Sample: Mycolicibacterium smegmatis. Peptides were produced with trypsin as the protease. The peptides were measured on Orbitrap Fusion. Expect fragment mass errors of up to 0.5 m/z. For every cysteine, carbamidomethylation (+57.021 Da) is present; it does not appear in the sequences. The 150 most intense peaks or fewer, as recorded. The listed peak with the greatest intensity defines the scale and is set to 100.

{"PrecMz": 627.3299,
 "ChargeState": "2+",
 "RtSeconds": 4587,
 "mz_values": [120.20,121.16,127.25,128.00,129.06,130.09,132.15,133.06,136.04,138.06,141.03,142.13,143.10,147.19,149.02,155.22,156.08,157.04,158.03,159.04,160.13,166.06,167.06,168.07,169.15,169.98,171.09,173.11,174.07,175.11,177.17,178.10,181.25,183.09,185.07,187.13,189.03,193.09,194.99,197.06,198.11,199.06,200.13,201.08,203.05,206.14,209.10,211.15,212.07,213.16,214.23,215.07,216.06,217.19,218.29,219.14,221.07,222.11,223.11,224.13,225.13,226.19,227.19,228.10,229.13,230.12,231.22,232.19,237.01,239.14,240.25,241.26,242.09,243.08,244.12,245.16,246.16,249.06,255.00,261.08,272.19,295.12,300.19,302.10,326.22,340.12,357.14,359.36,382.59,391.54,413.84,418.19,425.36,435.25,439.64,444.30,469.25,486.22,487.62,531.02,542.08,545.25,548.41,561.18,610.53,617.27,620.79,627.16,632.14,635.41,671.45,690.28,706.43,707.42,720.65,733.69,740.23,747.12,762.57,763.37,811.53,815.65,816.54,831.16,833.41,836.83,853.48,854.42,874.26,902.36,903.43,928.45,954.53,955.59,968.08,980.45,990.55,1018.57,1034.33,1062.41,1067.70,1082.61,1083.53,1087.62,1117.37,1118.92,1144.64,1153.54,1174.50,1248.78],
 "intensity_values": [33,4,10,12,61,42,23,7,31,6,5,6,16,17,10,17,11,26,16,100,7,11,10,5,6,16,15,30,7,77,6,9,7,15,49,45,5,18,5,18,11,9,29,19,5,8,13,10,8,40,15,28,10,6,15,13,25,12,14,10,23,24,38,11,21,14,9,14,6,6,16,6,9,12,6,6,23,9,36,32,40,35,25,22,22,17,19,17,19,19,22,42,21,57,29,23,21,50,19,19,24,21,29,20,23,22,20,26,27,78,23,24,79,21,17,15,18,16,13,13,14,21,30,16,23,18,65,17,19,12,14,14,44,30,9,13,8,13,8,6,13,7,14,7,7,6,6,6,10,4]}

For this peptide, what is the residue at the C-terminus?
R (arginine).

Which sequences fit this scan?
ADLTFASLPYR - very strong, 99%

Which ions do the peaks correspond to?
a2 (159.04), y6 (706.43), y5 (635.41), y1 (175.11), y7 (853.48), y3 (435.25), b2 (187.13), y8 (954.53), a3 (272.19), imm(F) (120.20), imm(Y) (136.04), y8 M+1 (955.59), y4 (548.41), b3 (300.19), y6 M+1 (707.42), y7 M+1 (854.42), y9 (1067.70), b2-H2O (169.15)

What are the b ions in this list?
b2 and b3.

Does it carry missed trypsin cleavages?
Missed sites: 0.

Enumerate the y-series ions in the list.
y1, y3, y4, y5, y6, y7, y8 and y9.

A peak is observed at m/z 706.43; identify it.
m/z: 706.43 | Ion: y6 | Description: the last 6 residues (ASLPYR), charge 1+